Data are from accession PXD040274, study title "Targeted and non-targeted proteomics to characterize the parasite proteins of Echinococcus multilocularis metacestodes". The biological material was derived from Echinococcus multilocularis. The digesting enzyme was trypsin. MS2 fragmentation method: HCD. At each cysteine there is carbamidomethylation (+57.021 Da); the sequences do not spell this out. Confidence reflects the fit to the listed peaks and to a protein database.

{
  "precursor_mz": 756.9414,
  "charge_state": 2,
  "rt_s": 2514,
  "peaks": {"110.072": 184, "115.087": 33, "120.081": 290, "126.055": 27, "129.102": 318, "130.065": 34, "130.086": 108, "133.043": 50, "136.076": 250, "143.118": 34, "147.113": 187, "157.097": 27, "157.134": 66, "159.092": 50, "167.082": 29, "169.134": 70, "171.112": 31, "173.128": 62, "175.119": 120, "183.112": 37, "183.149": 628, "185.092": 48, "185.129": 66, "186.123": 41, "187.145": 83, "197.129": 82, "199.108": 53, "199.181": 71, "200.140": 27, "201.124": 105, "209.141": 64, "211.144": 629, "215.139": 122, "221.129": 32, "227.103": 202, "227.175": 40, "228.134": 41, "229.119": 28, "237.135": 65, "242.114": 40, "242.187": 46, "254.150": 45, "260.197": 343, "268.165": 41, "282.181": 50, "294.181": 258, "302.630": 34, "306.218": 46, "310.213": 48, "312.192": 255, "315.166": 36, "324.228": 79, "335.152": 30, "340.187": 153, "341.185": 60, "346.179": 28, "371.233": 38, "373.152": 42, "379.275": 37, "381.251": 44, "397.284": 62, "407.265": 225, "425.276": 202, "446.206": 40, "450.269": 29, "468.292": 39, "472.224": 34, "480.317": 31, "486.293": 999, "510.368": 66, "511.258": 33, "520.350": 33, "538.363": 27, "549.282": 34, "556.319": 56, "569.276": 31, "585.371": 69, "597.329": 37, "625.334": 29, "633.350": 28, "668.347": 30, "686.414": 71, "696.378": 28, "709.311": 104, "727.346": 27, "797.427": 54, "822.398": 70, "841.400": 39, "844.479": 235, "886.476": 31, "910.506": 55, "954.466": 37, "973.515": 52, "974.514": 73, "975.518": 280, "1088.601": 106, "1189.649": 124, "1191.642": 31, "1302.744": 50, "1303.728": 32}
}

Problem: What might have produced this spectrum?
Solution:
1. LPLTLMSATVPELK - 0.99

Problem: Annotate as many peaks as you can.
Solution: y1-H2O at 129.102; y1-NH3 at 130.086; y1 at 147.113; internal-VP-CO at 169.134; internal-TV-CO at 173.128; internal-TV-H2O at 183.112; a2 at 183.149; internal-LT-CO at 187.145; internal-VP at 197.129; internal-PE-CO at 199.108; internal-TV at 201.124; b2 at 211.144; internal-LT at 215.139; internal-PE at 227.103; y2-H2O at 242.187; y2 at 260.197; internal-PLT-H2O at 294.181; b3-H2O at 306.218; internal-PLT at 312.192; b3 at 324.228; internal-PEL at 340.187; internal-TLM at 346.179; y3-H2O at 371.233; a4 at 397.284; b4-H2O at 407.265; b4 at 425.276; y4 at 486.293; a5 at 510.368; b5-H2O at 520.350; b5 at 538.363; internal-PLTLM at 556.319; y6 at 686.414; y8 at 844.479; b9-H2O at 910.506; y9 at 975.518; y10 at 1088.601; y11 at 1189.649; y12 at 1302.744

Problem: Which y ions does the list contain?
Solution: y1, y2, y4, y6, y8, y9, y10, y11 and y12.

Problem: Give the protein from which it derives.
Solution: p30 dbc protein (A0A068Y9Q0), residues 98 to 111.

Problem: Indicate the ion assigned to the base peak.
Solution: The peak at m/z 486.293 is the ion y4, which here means the last 4 residues (PELK), charge 1+.

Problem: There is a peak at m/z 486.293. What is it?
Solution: Peak m/z 486.293 -> y4: the last 4 residues (PELK), charge 1+.